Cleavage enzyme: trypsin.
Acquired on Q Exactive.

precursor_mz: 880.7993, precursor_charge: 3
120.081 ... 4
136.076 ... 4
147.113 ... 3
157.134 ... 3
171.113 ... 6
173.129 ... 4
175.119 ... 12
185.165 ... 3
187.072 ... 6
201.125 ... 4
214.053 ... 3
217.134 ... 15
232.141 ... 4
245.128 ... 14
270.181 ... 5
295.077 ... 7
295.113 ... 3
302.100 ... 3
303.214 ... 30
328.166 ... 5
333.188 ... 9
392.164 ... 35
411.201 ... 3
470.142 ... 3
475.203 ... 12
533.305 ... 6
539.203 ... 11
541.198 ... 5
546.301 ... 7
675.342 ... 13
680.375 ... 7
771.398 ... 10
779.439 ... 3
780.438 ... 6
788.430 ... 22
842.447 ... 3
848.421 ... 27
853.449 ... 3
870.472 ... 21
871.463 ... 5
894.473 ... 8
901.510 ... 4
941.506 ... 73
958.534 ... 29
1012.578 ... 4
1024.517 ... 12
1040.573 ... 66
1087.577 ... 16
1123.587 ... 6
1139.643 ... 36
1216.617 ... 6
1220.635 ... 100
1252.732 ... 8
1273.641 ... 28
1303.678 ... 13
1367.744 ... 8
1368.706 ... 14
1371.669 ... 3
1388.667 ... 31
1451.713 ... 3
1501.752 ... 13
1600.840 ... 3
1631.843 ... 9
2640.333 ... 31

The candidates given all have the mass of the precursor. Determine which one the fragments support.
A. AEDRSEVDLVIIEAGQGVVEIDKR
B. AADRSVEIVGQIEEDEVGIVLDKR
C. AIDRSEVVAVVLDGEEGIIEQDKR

Candidate C: AIDRSEVVAVVLDGEEGIIEQDKR.

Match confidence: almost certain, 99%
Assignments:
m/z 175.119: y1+
m/z 303.214: y2+
m/z 546.301: y4+
m/z 675.342: y5+
m/z 788.430: y6+
m/z 901.510: y7+
m/z 958.534: y8+
m/z 1087.577: y9+
m/z 1216.617: y10+
m/z 1273.641: y11+
m/z 1388.667: y12+
m/z 1501.752: y13+
m/z 771.398: b7+
m/z 870.472: b8+
m/z 941.506: b9+
m/z 1040.573: b10+
m/z 1139.643: b11+
m/z 1252.732: b12+
m/z 1367.744: b13+
m/z 853.449: b8-NH3+
m/z 157.134: a2+
m/z 1012.578: a10+
m/z 171.113: VA internal
m/z 187.072: GE internal
m/z 270.181: VVA internal
m/z 302.100: DGE internal